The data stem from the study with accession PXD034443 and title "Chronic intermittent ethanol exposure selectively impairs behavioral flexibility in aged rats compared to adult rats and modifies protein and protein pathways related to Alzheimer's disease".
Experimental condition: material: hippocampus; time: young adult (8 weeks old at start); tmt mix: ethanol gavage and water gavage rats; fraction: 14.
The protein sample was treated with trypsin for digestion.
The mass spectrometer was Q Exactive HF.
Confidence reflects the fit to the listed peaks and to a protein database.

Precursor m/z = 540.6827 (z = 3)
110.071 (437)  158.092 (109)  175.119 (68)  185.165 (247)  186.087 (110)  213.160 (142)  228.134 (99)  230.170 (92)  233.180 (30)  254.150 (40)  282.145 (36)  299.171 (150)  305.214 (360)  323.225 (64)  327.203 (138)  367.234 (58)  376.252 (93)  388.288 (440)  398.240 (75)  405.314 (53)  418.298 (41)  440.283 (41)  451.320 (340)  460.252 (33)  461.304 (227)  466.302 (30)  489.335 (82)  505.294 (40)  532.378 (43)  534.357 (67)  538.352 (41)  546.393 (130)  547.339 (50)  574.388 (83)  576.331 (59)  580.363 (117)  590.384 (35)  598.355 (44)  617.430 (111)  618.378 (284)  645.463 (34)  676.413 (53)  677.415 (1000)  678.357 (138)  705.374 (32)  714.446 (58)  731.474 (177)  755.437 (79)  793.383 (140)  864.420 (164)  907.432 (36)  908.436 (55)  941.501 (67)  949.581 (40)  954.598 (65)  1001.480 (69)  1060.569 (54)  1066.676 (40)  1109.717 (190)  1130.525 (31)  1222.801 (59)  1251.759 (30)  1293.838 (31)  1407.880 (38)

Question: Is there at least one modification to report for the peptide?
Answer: Yes. To be listed: a TMTpro tag on K6 and a TMTpro tag on K9.

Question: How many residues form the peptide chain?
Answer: Residues: 9.

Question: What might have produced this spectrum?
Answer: VLNALK(+304.21)PEK(+304.21), very high

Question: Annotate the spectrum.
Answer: 185.17 a2 | 213.16 b2 | 299.17 int(LNA) | 305.21 intact tag | 327.20 b3 | 398.24 b4 | 451.32 y1 | 580.36 y2 | 617.43 int(ALK(+304.21)) | 677.42 y3 | 731.47 int(NALK(+304.21)) | 1109.72 y4 | 1222.80 y5 | 1293.84 y6 | 1407.88 y7

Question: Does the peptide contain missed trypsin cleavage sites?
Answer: None were missed.

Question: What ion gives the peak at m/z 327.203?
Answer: The annotation at m/z 327.203 is b3, which stands for the first 3 residues (VLN), charge 1+.